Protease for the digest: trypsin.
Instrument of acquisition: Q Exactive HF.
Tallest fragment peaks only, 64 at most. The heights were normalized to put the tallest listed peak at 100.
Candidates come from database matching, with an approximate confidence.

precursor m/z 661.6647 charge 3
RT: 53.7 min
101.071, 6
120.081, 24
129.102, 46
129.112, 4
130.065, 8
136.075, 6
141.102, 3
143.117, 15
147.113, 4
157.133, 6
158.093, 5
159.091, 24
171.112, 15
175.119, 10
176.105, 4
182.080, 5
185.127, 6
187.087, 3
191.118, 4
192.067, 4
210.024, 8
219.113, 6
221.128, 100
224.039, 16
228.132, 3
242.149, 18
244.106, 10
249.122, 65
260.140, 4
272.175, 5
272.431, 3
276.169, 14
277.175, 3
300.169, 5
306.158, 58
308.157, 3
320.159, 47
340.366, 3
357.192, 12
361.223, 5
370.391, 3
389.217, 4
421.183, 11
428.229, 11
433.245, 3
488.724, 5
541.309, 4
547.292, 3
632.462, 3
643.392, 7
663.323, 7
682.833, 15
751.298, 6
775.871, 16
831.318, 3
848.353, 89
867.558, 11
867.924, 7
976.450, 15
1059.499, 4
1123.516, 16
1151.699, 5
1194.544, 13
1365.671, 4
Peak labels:
- 175.119: y1 +R
- 306.158: y2 +M
- 421.183: y3 +D
- 751.298: y6 +NTD
- 848.353: y7 +P
- 976.450: y8 +K
- 488.724: y8++
- 1123.516: y9 +F
- 1194.544: y10 +A
- 682.833: y12++ +GL
- 775.871: y13++ +W
- 867.924: y15++ +AL
- 249.122: b2 +TF
- 320.159: b3 +A
- 433.245: b4 +L
- 158.093: y1-NH3
- 831.318: y7-NH3
- 221.128: a2
- 143.117: int GL-CO
- 157.133: int AL-CO
- 171.112: int GL
- 185.127: int AL
- 191.118: int FA-CO
- 219.113: int FA
- 242.149: int GLA
- 244.106: int WG
- 272.175: int LW-CO
- 276.169: int FK
- 300.169: int LW
- 357.192: int LWG
- 389.217: int GLAF
- 428.229: int ALWG
- 120.081: immonium F
- 129.112: immonium R
- 159.091: immonium W
Peptide: TFALWGLAFKPNTDDMR, 99%
Modifications: none
Monoisotopic mass: 1981.9720 Da
Matched intensity: 78%
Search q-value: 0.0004
Order not shown by the fragments: T1-F2, G6-L7, N12-D14